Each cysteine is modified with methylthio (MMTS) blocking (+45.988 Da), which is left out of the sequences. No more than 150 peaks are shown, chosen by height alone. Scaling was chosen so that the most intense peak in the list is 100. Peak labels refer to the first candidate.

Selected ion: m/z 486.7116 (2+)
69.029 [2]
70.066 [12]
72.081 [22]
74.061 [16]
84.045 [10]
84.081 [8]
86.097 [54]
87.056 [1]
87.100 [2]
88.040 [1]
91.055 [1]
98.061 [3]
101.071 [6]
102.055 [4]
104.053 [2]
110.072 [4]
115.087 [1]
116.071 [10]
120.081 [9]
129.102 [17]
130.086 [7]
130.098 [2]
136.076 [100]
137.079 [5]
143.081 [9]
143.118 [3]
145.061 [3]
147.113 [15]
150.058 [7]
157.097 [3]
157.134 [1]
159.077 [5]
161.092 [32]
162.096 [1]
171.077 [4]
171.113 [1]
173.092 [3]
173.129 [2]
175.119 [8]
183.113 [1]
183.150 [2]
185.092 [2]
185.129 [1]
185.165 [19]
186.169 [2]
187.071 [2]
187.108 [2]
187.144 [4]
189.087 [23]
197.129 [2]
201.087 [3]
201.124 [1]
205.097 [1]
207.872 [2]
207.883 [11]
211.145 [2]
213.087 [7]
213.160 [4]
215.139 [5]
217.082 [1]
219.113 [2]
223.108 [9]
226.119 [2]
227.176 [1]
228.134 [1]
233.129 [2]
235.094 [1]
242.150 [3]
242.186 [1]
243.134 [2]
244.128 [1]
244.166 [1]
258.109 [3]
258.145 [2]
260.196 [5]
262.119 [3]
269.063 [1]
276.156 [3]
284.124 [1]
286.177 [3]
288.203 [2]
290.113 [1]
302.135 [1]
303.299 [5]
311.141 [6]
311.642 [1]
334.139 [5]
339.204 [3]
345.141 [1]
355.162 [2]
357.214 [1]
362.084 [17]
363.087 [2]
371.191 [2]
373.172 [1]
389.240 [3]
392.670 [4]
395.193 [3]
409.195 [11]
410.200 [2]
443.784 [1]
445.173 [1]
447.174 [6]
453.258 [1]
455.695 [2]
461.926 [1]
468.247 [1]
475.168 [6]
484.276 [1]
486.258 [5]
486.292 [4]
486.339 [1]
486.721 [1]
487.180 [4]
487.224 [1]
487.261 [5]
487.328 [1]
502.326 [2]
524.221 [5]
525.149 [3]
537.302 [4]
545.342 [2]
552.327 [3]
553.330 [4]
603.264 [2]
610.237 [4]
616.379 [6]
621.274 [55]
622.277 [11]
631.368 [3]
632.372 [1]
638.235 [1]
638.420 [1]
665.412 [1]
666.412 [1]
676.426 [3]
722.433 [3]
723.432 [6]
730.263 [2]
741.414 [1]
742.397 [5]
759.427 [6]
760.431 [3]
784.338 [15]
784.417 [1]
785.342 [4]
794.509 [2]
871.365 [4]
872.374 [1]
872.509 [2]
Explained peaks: 70.066 P immonium, 74.061 a1, 84.081 K-17 immonium, 86.097 L/I immonium, 87.100 L/I immonium iso1, 88.040 D immonium, 129.102 y1-18, 130.086 y1-17, 136.076 Y immonium, 137.079 Y immonium iso1, 147.113 y1, 161.092 a2, 162.096 a2 iso1, 171.077 b2-18, 185.092 int PD-28, 189.087 b2, 213.087 int PD, 242.186 y2-18, 260.196 y2, 302.135 y5-18^2, 311.141 y5^2, 311.642 y5^2 iso1, 334.139 b3-18, 362.084 int PDC, 363.087 int PDC iso1, 392.670 y6^2, 409.195 y3, 410.200 y3 iso1, 475.168 int PDCI, 524.221 y4, 525.149 int YPDC, 603.264 y5-18, 621.274 y5, 622.277 y5 iso1, 784.338 y6, 785.342 y6 iso1, 871.365 y7, 872.374 y7 iso1
Shortlist:
1) TSYPDCIK [99%]
Modified residues: only the fixed ones
Mass error: -0.6 ppm
Bonds covered: 7 of 7
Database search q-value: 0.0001
Order taken from the database: none

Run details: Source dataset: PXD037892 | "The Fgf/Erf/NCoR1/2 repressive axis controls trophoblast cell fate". The specimen is from Mus musculus. Conditions of this sample: strain: TSGFP trophoblast stem cell line; material: trophoblast stem cells; genotype: Tbl1x-3xFlag overexpression; treatment: PD0325901; dose: 3 µM; extract: anti-FLAG co-immunoprecipitation of nuclear extract, on-bead digest; method: Q Exactive HF. Peptides were produced with trypsin as the protease. Method used for fragmentation: HCD.